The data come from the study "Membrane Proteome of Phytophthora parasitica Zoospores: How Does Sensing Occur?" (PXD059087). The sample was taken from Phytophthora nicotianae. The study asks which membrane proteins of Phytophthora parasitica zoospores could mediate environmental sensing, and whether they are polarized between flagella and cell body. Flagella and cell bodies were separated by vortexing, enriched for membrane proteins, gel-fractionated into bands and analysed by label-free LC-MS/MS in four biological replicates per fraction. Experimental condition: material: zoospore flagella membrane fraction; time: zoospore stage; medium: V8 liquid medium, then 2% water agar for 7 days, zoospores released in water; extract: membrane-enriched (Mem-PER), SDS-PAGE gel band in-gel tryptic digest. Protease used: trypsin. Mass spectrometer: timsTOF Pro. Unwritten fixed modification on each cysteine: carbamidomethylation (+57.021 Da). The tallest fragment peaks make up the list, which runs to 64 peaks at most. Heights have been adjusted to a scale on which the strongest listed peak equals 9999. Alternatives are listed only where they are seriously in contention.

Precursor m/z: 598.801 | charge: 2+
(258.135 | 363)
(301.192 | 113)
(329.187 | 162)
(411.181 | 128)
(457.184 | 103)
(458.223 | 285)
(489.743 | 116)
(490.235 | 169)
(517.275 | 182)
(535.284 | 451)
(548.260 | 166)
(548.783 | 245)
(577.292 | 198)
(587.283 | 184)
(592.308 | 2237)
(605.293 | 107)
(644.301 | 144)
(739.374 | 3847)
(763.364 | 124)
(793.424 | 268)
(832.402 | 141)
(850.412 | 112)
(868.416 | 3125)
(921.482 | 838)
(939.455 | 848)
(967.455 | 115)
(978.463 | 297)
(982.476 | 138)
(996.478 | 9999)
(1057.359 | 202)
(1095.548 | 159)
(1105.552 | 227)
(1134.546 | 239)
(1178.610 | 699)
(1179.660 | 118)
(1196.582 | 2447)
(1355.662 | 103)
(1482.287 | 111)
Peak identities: y5 = 535.284 | y6 = 592.308 | y7 = 739.374 | y8 = 868.416 | y9 = 939.455 | y10 = 996.478 | y11 = 1095.548 | b4 = 329.187 | b5 = 458.223 | b6 = 605.293 | b8 = 763.364 | y5-18 = 517.275 | y8-18 = 850.412 | y10-18 = 978.463 | y10-18^2 = 489.743 | y10-17^2 = 490.235 | b6-18 = 587.283 | b7-18 = 644.301
Rank 1: TVGAEFGTTTGR [0.99]
Molecular formula: C50H81N15O19; Monoisotopic mass: 1195.5833 Da; Share of listed intensity explained: 76%